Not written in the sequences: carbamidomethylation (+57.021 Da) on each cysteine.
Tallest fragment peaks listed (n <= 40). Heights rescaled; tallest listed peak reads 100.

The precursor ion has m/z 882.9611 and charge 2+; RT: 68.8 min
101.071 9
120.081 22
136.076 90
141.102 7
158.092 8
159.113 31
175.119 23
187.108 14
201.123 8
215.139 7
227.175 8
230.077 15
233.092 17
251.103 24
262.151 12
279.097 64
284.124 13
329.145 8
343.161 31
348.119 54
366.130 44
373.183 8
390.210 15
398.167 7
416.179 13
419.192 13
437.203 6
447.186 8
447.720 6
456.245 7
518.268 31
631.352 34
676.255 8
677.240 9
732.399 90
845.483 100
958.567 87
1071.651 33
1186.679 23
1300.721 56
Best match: YDSVNDLLLTLQQSR
Match confidence: 0.99
Alternatives: -
Mods: none | Molecular formula: C76H125N21O27 | Calculated monoisotopic mass: 1763.9054 Da | Precursor mass error: +1.3 ppm | Share of listed intensity explained: 91% | Bonds covered: 13 of 14 | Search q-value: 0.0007 | Neutral mass: 1763.908 Da
Fragment assignments:
101.071 9 immonium Q
120.081 22 ?
136.076 90 immonium Y
141.102 7 ?
158.092 8 y1-17
159.113 31 int SV-28
175.119 23 y1
187.108 14 int SV
201.123 8 ?
215.139 7 int LT
227.175 8 int LL
230.077 15 int ND
233.092 17 ?
251.103 24 a2
262.151 12 y2
279.097 64 b2
284.124 13 ?
329.145 8 int VND
343.161 31 int NDL
348.119 54 b3-18
366.130 44 b3
373.183 8 y3-17
390.210 15 y3
398.167 7 ?
416.179 13 int DSVN
419.192 13 ?
437.203 6 ?
447.186 8 b4-18
447.720 6 ?
456.245 7 int NDLL
518.268 31 y4
631.352 34 y5
676.255 8 b6-18
677.240 9 b6-17
732.399 90 y6
845.483 100 y7
958.567 87 y8
1071.651 33 y9
1186.679 23 y10
1300.721 56 y11

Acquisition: Species: Synechococcus elongatus PCC 7942 = FACHB-805. Sample details: strain: PCC 7942; material: isolated thylakoid membranes; genotype: wild type; medium: BG11; treatment: growth light (40 µmol photons m-2 s-1); time: 14 days. Protease for the digest: trypsin. The instrument used was Q Exactive.